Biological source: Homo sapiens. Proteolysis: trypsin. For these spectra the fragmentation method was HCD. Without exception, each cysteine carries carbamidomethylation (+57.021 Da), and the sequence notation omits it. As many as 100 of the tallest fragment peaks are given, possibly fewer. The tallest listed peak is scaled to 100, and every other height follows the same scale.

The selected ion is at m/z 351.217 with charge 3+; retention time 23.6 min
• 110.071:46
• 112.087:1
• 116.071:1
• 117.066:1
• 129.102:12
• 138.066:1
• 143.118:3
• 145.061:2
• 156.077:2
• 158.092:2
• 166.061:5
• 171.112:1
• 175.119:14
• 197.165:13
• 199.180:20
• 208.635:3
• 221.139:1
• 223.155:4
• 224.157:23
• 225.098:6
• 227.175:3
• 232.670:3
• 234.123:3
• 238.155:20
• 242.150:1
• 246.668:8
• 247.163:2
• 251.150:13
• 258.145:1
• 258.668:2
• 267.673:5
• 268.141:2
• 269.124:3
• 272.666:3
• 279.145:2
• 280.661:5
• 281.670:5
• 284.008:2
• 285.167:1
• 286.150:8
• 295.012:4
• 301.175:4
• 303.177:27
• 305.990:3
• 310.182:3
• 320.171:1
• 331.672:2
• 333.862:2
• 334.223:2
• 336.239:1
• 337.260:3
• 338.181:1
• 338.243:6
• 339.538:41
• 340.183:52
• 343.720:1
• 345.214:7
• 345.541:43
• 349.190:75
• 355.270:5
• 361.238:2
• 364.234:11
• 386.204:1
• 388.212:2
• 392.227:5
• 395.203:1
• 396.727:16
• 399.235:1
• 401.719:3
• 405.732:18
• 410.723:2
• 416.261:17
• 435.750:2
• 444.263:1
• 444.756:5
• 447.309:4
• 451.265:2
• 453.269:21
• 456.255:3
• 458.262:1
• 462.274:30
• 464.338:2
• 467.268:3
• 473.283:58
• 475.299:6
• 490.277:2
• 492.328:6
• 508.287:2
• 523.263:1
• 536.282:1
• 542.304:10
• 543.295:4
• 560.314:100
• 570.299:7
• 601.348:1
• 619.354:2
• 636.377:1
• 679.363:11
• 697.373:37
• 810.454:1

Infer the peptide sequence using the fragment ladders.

Precursor: m/z 351.217; charge: 3+; neutral mass: 1050.629 Da.

y ladder, read from the C-terminal end, beginning with water plus a proton (19.018):
y1 175.119: +156.101 = R
y2 303.177: +128.058 = Q
y3 416.261: +113.084 = L/I
y4 473.283: +57.022 = G
y5 560.314: +87.031 = S
y6 697.373: +137.059 = H
y7 810.454: +113.081 = L/I
MH+ exceeds the last y ion by 241.18, corresponding to tentatively K + L/I, order unknown

The b ladder begins at 1.007 (a proton) and is read from the N-terminus:
b? 355.270: +354.263 = a gap, left open
b? 492.328: +137.058 = H
b? 636.377: +144.049 = tentatively G + S, order unknown
Going from the last b ion to the whole peptide (MH+ minus water): 397.25 = a gap, left open

Result: <gap 241.18>LHSGLQR, incomplete where a mass is shown. L = Leu or Ile.

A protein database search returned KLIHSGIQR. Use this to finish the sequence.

241.18: KL, 241.179 by calculation
Whole peptide: calculated 1050.630 Da, measured 1050.629.

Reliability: high
Peak labels:
imm. H: 110.071
imm. R-NH3: 112.087
int. SG-CO: 117.066
int. GI-CO: 143.118
int. SG: 145.061
y1-NH3: 158.092
int. GI: 171.112
y1: 175.119
int. LI-CO: 199.180
y3++: 208.635
int. IH-CO: 223.155
int. HS: 225.098
int. LI: 227.175
b4-NH3++: 238.155
int. IQ: 242.150
b4++: 246.668
int. IH: 251.150
int. SGI: 258.145
y5++: 280.661
b5-NH3++: 281.670
y2-H2O: 285.167
y2-NH3: 286.150
y2: 303.177
b6-NH3++: 310.182
int. IHS-H2O: 320.171
b3-H2O: 337.260
int. IHS: 338.181
b3-NH3: 338.243
y6-H2O++: 340.183
parent-H2O+++: 345.214
parent-NH3+++: 345.541
y6++: 349.190
b3: 355.270
int. LIH: 364.234
int. SGIQ: 386.204
int. IHSG: 395.203
y7-H2O++: 396.727
y3-NH3: 399.235
y7++: 405.732
y3: 416.261
int. LIHS: 451.265
y8-H2O++: 453.269
y4-NH3: 456.255
y8++: 462.274
y4: 473.283
b4-NH3: 475.299
b4: 492.328
y5-H2O: 542.304
y5: 560.314
b6-NH3: 619.354
b6: 636.377
y6-H2O: 679.363
y6: 697.373
y7: 810.454